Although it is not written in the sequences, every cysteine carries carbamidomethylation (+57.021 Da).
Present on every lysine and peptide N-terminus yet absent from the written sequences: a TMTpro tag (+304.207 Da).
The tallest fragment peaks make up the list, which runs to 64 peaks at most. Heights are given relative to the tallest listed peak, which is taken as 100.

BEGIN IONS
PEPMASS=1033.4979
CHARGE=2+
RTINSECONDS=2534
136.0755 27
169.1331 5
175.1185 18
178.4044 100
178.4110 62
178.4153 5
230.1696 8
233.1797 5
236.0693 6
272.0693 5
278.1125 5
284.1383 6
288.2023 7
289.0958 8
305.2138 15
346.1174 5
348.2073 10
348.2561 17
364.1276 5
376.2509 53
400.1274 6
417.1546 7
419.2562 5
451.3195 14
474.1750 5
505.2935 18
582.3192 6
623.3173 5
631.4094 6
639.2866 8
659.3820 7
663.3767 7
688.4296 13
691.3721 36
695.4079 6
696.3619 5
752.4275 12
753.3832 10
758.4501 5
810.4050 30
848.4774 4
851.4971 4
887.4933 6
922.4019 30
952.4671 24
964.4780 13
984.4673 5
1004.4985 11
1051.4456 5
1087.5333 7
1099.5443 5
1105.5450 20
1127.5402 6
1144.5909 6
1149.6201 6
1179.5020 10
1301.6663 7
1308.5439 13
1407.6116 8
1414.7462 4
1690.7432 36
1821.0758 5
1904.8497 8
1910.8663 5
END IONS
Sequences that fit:
#1 APWVEQEGPEYWDR | 99%
Mods: only the fixed ones; Chemical formula: C89[13C]7H133N21[15N]2O28; Calculated mass: 2064.9866 Da; Mass error: -2.6 ppm; Share of listed intensity explained: 32%; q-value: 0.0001; Species: Homo sapiens; Order not shown by the fragments: P2-W3, G8-E10, Y11-D13
Fragment matches:
immonium Y: 136.08
y1: 175.12
intact tag: 305.21
a1: 348.26
b1: 376.25
y4: 639.29
b3: 659.38
b4: 758.45
b5: 887.49
y7: 922.40
y8: 1051.45
b7: 1144.59
y9: 1179.50
y10: 1308.54
y11: 1407.61
y13: 1690.74

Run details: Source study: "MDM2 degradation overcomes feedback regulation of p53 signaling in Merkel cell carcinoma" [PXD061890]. Organism of origin: Homo sapiens. Protease: trypsin. Run on Orbitrap Fusion Lumos, fragmented with HCD.